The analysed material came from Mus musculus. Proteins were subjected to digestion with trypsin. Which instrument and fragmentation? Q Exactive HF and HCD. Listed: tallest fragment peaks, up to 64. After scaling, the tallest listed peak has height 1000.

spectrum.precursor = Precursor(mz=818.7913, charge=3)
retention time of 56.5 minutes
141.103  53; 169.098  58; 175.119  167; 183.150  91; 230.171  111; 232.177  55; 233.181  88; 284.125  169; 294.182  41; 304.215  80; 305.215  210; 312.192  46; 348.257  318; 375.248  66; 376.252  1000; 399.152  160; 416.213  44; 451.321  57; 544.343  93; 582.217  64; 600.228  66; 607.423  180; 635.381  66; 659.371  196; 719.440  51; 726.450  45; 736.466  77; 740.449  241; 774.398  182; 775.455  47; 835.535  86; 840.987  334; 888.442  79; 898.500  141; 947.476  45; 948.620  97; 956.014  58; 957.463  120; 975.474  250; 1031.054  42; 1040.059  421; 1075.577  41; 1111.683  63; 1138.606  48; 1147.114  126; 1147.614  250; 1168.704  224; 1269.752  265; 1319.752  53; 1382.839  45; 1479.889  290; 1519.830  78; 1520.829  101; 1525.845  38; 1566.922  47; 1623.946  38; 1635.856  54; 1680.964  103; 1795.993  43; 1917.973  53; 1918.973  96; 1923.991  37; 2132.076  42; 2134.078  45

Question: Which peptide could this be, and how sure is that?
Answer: [TMTpro]-APADDGGSPITGYLVEK[TMTpro]R, probability 99%

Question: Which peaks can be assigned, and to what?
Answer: y1 +R (175.119), y2 +K[TMTpro] (607.423), y2^2 (304.215), y3 +E (736.466), y4 +V (835.535), y5 +L (948.620), y6 +Y (1111.683), y7 +G (1168.704), y8 +T (1269.752), y8^2 (635.381), y9 +I (1382.839), y10 +P (1479.889), y10^2 (740.449), y11 +S (1566.922), y12 +G (1623.946), y13 +G (1680.964), y13^2 (840.987), y14 +D (1795.993), y14^2 (898.500), y15^2 +D (956.014), y17^2 +PA (1040.059), b1 +[TMTpro]-A (376.252), b3 +PA (544.343), b4 +D (659.371), b5 +D (774.398), b7 +GG (888.442), b8 +S (975.474), y3-17 (719.440), y11-17^2 (775.455), y17-18^2 (1031.054), b8-18 (957.463), a1 (348.257), a8 (947.476), internal PA-28 (141.103), internal PA (169.098), internal PAD (284.125), internal PIT-18 (294.182), internal PIT (312.192), internal PADD (399.152), tag ion (305.215)